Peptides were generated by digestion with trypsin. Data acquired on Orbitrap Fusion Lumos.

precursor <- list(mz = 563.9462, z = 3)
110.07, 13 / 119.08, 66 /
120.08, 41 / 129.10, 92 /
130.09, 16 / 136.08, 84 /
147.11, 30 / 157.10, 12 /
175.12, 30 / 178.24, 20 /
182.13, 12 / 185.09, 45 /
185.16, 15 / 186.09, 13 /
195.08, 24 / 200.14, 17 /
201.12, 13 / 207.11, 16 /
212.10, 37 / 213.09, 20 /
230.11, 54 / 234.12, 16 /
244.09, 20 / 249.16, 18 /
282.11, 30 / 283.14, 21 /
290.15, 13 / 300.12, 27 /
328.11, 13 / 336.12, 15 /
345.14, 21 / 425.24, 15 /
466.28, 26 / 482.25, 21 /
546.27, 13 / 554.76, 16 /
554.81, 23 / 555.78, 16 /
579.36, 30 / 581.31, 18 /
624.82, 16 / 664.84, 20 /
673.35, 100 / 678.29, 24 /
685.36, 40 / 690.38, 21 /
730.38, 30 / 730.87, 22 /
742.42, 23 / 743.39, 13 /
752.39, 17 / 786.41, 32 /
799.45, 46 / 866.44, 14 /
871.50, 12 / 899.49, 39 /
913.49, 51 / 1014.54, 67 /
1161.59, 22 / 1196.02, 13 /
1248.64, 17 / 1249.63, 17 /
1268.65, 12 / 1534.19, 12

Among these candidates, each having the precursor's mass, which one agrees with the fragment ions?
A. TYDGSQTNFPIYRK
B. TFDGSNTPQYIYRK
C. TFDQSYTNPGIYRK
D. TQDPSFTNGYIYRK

Answer: D
Matches (b and y ions) = 3 for A, 4 for B, 3 for C and 15 for D.

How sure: 99%
Fragment assignments:
673.35  y(11)(2+)
129.10  y(1)-H2O
136.08  Imm-Y
1014.54  y(8)
230.11  b(2)
913.49  y(7)
799.45  y(6)
185.09  internal PS
120.08  Imm-F
212.10  b(2)-H2O
579.36  y(4)
147.11  y(1)
282.11  internal DPS-H2O
300.12  internal DPS
466.28  y(3)
742.42  y(5)
1161.59  y(9)
730.87  y(12)(2+)
345.14  b(3)
213.09  b(2)-NH3
244.09  internal QD
664.84  y(11)-NH3(2+)
581.31  y(9)(2+)
1248.64  y(10)
624.82  y(10)(2+)
130.09  y(1)-NH3
328.11  b(3)-NH3
157.10  internal PS-CO